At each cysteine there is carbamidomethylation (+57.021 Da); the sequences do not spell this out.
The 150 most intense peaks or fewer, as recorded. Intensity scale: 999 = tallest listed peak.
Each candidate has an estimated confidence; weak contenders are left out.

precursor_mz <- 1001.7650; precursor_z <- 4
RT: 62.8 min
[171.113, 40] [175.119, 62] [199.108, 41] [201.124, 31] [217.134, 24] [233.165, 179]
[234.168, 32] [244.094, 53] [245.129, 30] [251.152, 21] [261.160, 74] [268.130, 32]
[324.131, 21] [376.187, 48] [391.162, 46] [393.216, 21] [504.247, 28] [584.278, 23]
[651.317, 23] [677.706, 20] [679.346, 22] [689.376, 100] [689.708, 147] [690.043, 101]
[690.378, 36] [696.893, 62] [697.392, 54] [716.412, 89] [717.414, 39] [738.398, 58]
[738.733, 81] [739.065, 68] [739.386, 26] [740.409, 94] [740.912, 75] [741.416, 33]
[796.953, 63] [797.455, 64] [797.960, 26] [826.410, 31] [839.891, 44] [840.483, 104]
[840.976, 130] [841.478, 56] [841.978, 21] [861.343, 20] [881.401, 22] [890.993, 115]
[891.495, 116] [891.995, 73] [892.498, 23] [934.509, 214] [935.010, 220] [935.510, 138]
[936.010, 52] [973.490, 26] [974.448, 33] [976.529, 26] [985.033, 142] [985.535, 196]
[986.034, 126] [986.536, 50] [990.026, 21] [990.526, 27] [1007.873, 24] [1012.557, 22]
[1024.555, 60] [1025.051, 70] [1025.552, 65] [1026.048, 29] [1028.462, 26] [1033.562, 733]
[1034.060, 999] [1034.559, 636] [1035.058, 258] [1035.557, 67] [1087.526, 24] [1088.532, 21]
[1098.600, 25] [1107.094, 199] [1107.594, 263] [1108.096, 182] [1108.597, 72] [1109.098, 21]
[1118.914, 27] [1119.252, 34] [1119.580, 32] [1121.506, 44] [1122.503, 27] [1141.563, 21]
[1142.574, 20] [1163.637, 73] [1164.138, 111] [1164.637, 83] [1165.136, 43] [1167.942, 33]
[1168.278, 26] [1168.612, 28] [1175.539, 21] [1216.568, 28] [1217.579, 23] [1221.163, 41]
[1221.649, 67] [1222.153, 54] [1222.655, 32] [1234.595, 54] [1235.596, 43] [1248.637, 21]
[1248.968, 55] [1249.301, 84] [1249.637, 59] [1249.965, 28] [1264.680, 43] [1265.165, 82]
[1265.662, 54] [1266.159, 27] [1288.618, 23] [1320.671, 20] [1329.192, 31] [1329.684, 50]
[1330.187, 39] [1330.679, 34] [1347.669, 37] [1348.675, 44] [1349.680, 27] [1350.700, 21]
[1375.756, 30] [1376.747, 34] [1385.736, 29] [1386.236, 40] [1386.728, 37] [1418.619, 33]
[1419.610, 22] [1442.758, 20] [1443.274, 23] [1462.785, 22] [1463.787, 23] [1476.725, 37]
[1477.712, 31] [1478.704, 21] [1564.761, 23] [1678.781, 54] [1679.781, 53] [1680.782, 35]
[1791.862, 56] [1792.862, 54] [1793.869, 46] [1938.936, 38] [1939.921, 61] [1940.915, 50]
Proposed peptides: {"LFDQFFGEHLLESDLFPTSTSLSPFYLRPPSFLR": "99%"}
Modifications: none
Formula: C191H275N43O52
Error: +2.8 ppm
Intensity explained: 83%
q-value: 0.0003
Source protein: Alpha-crystallin B chain (CRYAB, P02511)
Location: 23-56
Organism: Homo sapiens
Neutral mass: 4003.031 Da
Assigned peaks: 1034.060 = y18^2 M+1, 1033.562 = y18^2, 1034.559 = y18^2 M+2, 1107.594 = y19^2 M+1, 1035.058 = y18^2 M+3, 935.010 = y16^2 M+1, 934.509 = y16^2, 1107.094 = y19^2, 985.535 = y17^2 M+1, 1108.096 = y19^2 M+2, 233.165 = a2, 689.708 = y18^3 M+1, 985.033 = y17^2, 935.510 = y16^2 M+2, 986.034 = y17^2 M+2, 891.495 = y15^2 M+1, 890.993 = y15^2, 1164.138 = y20^2 M+1, 690.043 = y18^3 M+2, 689.376 = y18^3, 740.409 = y12^2, 716.412 = y6, 1249.301 = y32^3 M+2, 1164.637 = y20^2 M+2, 738.733 = y19^3 M+1, 740.912 = y12^2 M+1, 261.160 = b2, 891.995 = y15^2 M+2, 1163.637 = y20^2, 1108.597 = y19^2 M+3, 1025.051 = y18-H2O^2 M+1, 739.065 = y19^3 M+2, 1025.552 = y18-H2O^2 M+2, 797.455 = y13^2 M+1, 796.953 = y13^2, 175.119 = y1, 696.893 = y11^2, 1024.555 = y18-H2O^2, 1249.637 = y32^3 M+3, 738.398 = y19^3, 1791.862 = b15, 1248.968 = y32^3 M+1, 1234.595 = b10, 1792.862 = b15 M+1, 1678.781 = b14, 697.392 = y11^2 M+1, 1679.781 = b14 M+1, 244.094 = int(DQ), 936.010 = y16^2 M+3, 1329.684 = y23^2 M+1, 986.536 = y17^2 M+3, 376.187 = b3, 1793.869 = b15 M+2, 391.162 = int(FDQ), 839.891 = b14^2, 1348.675 = b11 M+1, 1121.506 = b9, 1235.596 = b10 M+1, 1165.136 = y20^2 M+3, 1264.680 = y22^2, 199.108 = int(PT), 1221.163 = y21^2, 1386.236 = y24^2 M+1, 171.113 = int(PT-CO), 1330.187 = y23^2 M+2, 717.414 = y6 M+1, 1938.936 = b16, 1476.725 = b12, 1347.669 = b11, 1386.728 = y24^2 M+2, 690.378 = y18^3 M+3, 1680.782 = b14 M+2, 1376.747 = y11-NH3 M+1, 1330.679 = y23^2 M+3, 741.416 = y12^2 M+2, 234.168 = a2 M+1, 1329.192 = y23^2, 201.124 = int(SL), 245.129 = int(FP), 1375.756 = y11-NH3, 1385.736 = y24^2, 1026.048 = y18-H2O^2 M+3, 504.247 = b4, 1349.680 = b11 M+2, 1122.503 = b9 M+1, 973.490 = y33^4, 797.960 = y13^2 M+2, 976.529 = y17-NH3^2, 217.134 = int(FP-CO), 1463.787 = y12-NH3 M+1, 651.317 = b5, 892.498 = y15^2 M+3, 1462.785 = y12-NH3, 1248.637 = y32^3, 324.131 = int(GEH), 251.152 = int(HL), 1320.671 = y23-NH3^2

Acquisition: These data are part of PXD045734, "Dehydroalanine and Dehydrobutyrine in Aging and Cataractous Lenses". The sample derives from Homo sapiens. Sample details: material: lens fiber cells; extract: urea-insoluble fraction; lens region: outer nucleus. Digestion enzyme: trypsin. Instrument and fragmentation method: Q Exactive, HCD.